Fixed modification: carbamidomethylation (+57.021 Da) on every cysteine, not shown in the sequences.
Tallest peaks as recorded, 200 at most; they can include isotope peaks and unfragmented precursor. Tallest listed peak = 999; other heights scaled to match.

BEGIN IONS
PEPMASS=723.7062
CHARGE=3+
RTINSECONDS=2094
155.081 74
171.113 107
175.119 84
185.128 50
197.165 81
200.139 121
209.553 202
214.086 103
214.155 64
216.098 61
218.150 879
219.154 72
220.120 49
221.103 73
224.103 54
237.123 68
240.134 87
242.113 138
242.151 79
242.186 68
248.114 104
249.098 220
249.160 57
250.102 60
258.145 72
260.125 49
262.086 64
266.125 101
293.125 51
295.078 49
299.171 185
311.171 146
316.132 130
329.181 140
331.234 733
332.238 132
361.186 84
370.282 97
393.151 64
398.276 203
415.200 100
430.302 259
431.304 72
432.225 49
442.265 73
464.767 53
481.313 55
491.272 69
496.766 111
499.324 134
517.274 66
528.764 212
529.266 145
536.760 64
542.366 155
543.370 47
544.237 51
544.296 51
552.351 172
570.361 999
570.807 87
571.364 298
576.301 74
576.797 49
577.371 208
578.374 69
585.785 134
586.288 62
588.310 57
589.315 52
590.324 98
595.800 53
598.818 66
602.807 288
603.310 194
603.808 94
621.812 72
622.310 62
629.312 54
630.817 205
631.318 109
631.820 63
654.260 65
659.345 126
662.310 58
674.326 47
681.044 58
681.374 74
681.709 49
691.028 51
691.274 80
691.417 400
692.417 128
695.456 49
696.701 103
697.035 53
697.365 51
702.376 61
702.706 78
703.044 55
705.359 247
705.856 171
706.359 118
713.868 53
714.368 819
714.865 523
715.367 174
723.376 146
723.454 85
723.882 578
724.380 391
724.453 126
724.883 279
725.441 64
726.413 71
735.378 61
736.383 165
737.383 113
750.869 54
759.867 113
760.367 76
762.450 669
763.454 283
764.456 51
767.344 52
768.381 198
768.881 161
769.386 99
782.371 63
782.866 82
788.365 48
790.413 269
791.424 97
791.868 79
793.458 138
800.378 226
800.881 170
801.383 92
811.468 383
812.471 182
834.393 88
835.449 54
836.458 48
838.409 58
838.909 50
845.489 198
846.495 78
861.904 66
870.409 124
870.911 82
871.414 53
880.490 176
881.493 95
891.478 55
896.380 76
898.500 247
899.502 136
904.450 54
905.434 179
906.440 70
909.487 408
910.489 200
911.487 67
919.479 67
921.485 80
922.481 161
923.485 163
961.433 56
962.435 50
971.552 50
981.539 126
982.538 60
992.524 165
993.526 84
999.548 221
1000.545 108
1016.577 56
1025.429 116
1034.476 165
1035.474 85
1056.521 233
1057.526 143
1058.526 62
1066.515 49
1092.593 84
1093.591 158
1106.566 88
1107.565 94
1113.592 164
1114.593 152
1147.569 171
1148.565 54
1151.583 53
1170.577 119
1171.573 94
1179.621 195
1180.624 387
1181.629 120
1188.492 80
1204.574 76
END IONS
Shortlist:
* KIGVTAPGSSTNM[Oxidation]M[Oxidation]ANFVLAK (99%)
Modified residues: oxidation on M13 and oxidation on M14 | Elemental formula: C93H157N25O30S2 | Matched intensity: 53% | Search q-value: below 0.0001 | Organism: Cupriavidus necator | Measured neutral mass: 2168.097 Da | Stretches of unproven order: K1-I2, G3-V4, P7-S9, A20-K21
Labelled peaks: 218.150 is y2+, 331.234 is y3+, 430.302 is y4+, 577.371 is y5+, 691.417 is y6+, 762.450 is y7+, 909.487 is y8+, 1056.521 is y9+, 528.764 is y9++, 585.785 is y10++, 800.378 is y15++, 242.186 is b2+, 398.276 is b4+, 499.324 is b5+, 570.361 is b6+, 811.468 is b9+, 898.500 is b10+, 999.548 is b11+, 1113.592 is b12+, 630.817 is b13++, 870.409 is b17++, 200.139 is y2-H2O+, 845.489 is y8-CH4SO+, 992.524 is y9-CH4SO+, 496.766 is y9-CH4SO++, 1106.566 is y10-CH4SO+, 768.381 is y15-CH4SO++, 791.868 is y15-NH3++, 481.313 is b5-H2O+, 552.351 is b6-H2O+, 793.458 is b9-H2O+, 880.490 is b10-H2O+, 981.539 is b11-H2O+, 491.272 is b11-H2O++, 621.812 is b13-H2O++, 788.365 is b16-NH3++, 370.282 is a4+, 542.366 is a6+, 971.552 is a11+, 702.376 is parent-CH4SO+++, 155.081 is internal-PG, 171.113 is internal-IG, 185.128 is internal-LA, 216.098 is internal-TN, 224.103 is internal-PGS-H2O, 240.134 is internal-GVT-H2O, 242.113 is internal-PGS, 258.145 is internal-GVT, 262.086 is internal-NM[Oxidation], 295.078 is internal-M[Oxidation]M[Oxidation], 329.181 is internal-GVTA, 361.186 is internal-NFV, 432.225 is internal-ANFV, 544.237 is internal-PGSSTN, 219.154 is y2+ isotope, 332.238 is y3+ isotope, 431.304 is y4+ isotope, 529.266 is y9++ isotope, 543.370 is a6+ isotope, 571.364 is b6+ isotope, 578.374 is y5+ isotope, 586.288 is y10++ isotope, 622.310 is b13-H2O++ isotope, 631.318 is b13++ isotope, 631.820 is b13++ 2nd isotope, 692.417 is y6+ isotope, 702.706 is parent-CH4SO+++ isotope, 703.044 is parent-CH4SO+++ 2nd isotope, 763.454 is y7+ isotope, 764.456 is y7+ 2nd isotope, 768.881 is y15-CH4SO++ isotope, 769.386 is y15-CH4SO++ 2nd isotope, 800.881 is y15++ isotope, 801.383 is y15++ 2nd isotope, 812.471 is b9+ isotope, 846.495 is y8-CH4SO+ isotope, 870.911 is b17++ isotope, 871.414 is b17++ 2nd isotope, 881.493 is b10-H2O+ isotope, 899.502 is b10+ isotope, 910.489 is y8+ isotope, 911.487 is y8+ 2nd isotope, 982.538 is b11-H2O+ isotope, 993.526 is y9-CH4SO+ isotope, 1000.545 is b11+ isotope, 1057.526 is y9+ isotope, 1058.526 is y9+ 2nd isotope, 1107.565 is y10-CH4SO+ isotope, 1114.593 is b12+ isotope

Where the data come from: Species of origin: Cupriavidus necator H16. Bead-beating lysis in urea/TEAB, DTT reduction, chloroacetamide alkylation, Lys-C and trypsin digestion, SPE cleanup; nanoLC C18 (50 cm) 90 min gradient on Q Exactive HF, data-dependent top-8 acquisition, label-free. Sample details: strain: H16 (DSM 428); genome: GCA_000009285.2; material: whole cells; setting: chemostat steady state; medium: minimal medium, ammonium limitation (fructose carbon source); dilution rate: 0.20 per hour. The peptides result from digestion with trypsin. Spectra from Q Exactive HF, fragmentation method HCD.